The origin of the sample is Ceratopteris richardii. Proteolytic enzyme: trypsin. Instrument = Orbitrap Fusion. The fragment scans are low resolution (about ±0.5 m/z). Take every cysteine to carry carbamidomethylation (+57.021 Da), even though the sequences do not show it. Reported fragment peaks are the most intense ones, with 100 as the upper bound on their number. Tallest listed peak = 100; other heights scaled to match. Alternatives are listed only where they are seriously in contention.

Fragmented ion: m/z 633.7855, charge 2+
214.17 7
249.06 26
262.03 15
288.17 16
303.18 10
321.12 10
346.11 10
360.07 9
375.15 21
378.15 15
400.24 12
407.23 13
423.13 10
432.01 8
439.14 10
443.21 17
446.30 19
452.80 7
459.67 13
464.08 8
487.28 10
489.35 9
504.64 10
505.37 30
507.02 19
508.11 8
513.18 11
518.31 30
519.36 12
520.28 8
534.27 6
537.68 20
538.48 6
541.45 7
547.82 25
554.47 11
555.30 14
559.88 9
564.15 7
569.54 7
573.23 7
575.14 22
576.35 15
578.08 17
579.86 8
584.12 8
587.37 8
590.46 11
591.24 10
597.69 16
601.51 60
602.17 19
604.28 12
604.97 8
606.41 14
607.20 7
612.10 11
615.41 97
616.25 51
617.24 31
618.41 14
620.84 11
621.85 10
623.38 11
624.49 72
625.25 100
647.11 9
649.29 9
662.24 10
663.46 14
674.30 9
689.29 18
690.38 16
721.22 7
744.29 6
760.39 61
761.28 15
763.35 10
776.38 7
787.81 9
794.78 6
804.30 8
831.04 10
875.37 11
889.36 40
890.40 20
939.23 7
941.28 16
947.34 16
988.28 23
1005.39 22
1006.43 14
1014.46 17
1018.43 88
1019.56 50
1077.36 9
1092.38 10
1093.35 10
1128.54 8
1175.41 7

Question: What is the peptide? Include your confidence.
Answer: TM[Oxidation]EEANEAISR
Match probability: 0.99
Not ruled out: none in contention

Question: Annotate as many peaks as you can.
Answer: y2 at 262.03 | y3 at 375.15 | y4 at 446.30 | y5++ at 288.17 | y6 at 689.29 | y7 at 760.39 | y8 at 889.36 | y9 at 1018.43 | b2 at 249.06 | b3 at 378.15 | b4 at 507.02 | b5 at 578.08 | b9 at 1005.39 | b10 at 1092.38 | b3-H2O at 360.07 | parent-H2O++ at 624.49 | b4 13C at 508.11 | y7 13C at 761.28 | y8 13C at 890.40 | b9 13C at 1006.43 | y9 13C at 1019.56

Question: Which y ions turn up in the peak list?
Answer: y2, y3, y4, y5, y6, y7, y8 and y9.

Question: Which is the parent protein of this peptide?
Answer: RRM domain-containing protein (KP509_11G096500, A0A8T2TXL3), residues 144 to 154.

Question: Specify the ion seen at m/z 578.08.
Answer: What appears at m/z 578.08 is b5, namely the first 5 residues (TMEEA), charge 1+.

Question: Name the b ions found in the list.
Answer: b2, b3, b4, b5, b9 and b10.